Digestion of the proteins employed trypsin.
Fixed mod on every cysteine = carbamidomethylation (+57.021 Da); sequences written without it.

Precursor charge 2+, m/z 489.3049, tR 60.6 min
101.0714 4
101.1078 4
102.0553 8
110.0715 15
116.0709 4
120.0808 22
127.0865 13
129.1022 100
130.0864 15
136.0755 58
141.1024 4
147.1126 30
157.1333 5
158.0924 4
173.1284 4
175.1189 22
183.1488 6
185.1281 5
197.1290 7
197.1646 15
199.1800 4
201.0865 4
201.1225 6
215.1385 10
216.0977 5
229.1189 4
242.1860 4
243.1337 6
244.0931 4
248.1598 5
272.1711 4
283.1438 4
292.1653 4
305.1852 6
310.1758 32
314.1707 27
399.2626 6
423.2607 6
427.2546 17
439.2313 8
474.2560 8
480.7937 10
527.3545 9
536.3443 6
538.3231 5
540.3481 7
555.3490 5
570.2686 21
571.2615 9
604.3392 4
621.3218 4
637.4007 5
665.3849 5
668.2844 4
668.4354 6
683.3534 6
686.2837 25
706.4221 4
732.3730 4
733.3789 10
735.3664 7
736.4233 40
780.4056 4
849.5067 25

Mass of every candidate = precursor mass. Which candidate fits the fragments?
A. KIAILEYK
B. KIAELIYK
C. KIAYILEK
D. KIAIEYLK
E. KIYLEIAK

Candidate B.

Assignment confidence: very high
Interpreted peaks:
ion	m/z
y(1)	147.1126
y(2)	310.1758
y(3)	423.2607
y(4)	536.3443
y(5)	665.3849
y(6)	736.4233
y(7)	849.5067
b(2)	242.1860
b(5)	555.3490
b(6)	668.4354
y(1)-H2O	129.1022
y(1)-NH3	130.0864
y(2)-H2O	292.1653
b(5)-NH3	538.3231
a(1)	101.1078
a(5)	527.3545
parent-NH3^2+	480.7937
internal IAE	314.1707
internal IAEL	427.2546
immonium E	102.0553
immonium Y	136.0755